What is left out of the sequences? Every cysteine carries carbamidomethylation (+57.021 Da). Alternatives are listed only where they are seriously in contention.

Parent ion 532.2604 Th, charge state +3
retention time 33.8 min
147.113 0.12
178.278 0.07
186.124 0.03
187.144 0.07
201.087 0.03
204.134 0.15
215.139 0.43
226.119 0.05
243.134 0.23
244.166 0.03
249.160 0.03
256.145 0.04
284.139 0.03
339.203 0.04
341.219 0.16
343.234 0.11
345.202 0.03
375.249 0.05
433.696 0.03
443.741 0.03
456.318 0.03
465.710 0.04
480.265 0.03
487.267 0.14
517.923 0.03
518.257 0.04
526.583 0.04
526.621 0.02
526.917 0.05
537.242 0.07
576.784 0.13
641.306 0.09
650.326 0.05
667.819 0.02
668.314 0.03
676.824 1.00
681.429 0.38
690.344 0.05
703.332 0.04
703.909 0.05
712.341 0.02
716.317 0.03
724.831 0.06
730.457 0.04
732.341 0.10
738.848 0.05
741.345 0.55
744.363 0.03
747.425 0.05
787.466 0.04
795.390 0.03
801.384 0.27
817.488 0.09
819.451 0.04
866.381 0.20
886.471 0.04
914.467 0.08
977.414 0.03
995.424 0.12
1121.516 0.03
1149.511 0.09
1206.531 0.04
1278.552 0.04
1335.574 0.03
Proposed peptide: LEAEMRTYNPWGK - 98%
Calculated mass: 1593.7610 Da
Mass error: -1.0 ppm
Explained intensity: 54%
Bond coverage: 7 of 12
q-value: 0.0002
From protein: Centrosome and spindle pole-associated protein 1 (CSPP1, Q1MSJ5)
Residues the ladder does not order: M5-N9, P10-W11
Annotation: 147.113 [y1] | 186.124 [y2-H2O] | 201.087 [EA internal] | 204.134 [y2] | 215.139 [a2] | 243.134 [b2] | 256.145 [PW-CO internal] | 284.139 [PW internal] | 487.267 [y4] | 526.583 [precursor-NH3+++] | 526.917 [precursor-NH3+++ M+1] | 576.784 [y9++] | 641.306 [y10++] | 667.819 [y11-H2O++] | 668.314 [y11-NH3++] | 676.824 [y11++] | 712.341 [b6-H2O] | 716.317 [b12-NH3++] | 724.831 [b12++] | 732.341 [y12-H2O++] | 741.345 [y12++]

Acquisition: Organisms in this study: Homo sapiens and Mus musculus. Sample conditions: genotype: JMJD5 wild type. Proteins were cut into peptides with trypsin. Spectra from Orbitrap Fusion Lumos, fragmentation method HCD.